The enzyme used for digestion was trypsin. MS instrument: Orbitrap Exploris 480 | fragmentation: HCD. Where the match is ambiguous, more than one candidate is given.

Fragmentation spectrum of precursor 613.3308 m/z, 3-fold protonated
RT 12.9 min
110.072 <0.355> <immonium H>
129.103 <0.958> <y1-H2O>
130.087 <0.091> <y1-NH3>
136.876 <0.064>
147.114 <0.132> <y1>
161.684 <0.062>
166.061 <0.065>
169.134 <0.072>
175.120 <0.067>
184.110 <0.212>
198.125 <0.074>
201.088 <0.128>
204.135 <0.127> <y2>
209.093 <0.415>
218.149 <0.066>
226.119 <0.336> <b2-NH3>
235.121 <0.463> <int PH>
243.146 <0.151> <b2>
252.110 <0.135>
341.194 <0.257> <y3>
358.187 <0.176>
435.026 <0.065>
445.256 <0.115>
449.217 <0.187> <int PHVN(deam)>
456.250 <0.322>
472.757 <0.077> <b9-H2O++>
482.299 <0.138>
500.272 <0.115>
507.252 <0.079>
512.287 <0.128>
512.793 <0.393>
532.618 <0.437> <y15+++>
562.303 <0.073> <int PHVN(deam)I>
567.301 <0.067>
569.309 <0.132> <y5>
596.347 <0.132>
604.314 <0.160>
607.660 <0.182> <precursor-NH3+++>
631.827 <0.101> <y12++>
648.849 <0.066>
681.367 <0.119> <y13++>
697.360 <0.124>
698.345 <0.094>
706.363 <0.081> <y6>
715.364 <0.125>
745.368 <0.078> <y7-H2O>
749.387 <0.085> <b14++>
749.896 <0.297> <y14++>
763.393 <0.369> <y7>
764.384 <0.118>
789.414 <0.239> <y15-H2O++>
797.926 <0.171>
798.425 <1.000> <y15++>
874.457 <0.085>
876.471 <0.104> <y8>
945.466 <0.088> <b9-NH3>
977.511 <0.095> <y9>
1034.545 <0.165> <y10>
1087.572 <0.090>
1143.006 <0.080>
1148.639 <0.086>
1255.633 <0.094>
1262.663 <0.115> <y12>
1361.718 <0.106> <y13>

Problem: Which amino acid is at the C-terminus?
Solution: Lysine (K)

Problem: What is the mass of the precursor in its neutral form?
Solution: From (m/z − 1.00728) × 3 we get 1836.971 Da.

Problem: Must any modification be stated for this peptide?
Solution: Yes, this peptide carries deamidation on N6.

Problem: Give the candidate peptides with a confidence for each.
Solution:
#1 NKPHVN(deam)IGTIGHIDHGK | fairly high, 95%